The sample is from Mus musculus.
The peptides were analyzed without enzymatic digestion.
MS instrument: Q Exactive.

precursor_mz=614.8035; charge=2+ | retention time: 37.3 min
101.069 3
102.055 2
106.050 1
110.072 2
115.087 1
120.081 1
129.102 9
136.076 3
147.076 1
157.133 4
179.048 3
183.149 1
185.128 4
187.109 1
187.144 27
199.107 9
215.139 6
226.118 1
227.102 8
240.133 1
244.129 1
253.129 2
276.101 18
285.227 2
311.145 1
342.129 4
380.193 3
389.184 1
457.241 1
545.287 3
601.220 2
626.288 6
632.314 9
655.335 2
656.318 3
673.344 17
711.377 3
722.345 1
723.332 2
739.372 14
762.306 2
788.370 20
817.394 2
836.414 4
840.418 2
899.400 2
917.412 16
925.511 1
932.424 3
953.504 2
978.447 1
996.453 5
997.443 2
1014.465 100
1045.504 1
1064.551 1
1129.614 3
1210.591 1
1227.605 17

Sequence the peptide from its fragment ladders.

At charge 2+, a precursor m/z of 614.8035 gives a neutral mass of 1227.592 Da.

In the y series, reading runs from the C-terminus and begins at water plus a proton (19.018):
y1 179.048: +160.030 = C(+57.02)
y2 276.101: +97.053 = P
y3 389.184: +113.083 = L/I
y4 545.287: +156.103 = R
y5 673.344: +128.057 = Q
y6 788.370: +115.026 = D
y7 917.412: +129.042 = E
y8 1014.465: +97.053 = P
What is left from the last y ion to MH+: 214.13 = possibly L/I + T (order not shown)

We read the b series from the N-terminus, starting from a proton (1.007):
b2 215.139: +214.132 = possibly L/I + T (order not shown)
b? 840.418: +625.279 = a stretch that the mass alone does not identify
b? 953.504: +113.086 = L/I
Delta (MH+ - H2O - last b): 257.09 = possibly C(+57.02) + P, or E + Q (order not shown)

Reading, N- to C-terminus: [214.132]PEDQRLPC[Carbamidomethyl] (unresolved stretches are given as masses). Each L may be isoleucine.

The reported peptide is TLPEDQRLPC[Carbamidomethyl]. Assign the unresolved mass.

214.132 = TL (calculated 214.132)
Total: 1227.592 Da calculated, 1227.592 Da from the precursor.

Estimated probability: 99%
Ion assignments:
101.07 imm. Q
102.06 imm. E
179.05 y1
187.14 a2
199.11 PE-CO internal
215.14 b2
227.10 PE internal
276.10 y2
342.13 PED internal
389.18 y3
545.29 y4
626.29 PEDQR internal
656.32 y5-NH3
673.34 y5
739.37 PEDQRL internal
788.37 y6
840.42 b7
899.40 y7-H2O
917.41 y7
925.51 a8
953.50 b8
996.45 y8-H2O
997.44 y8-NH3
1014.47 y8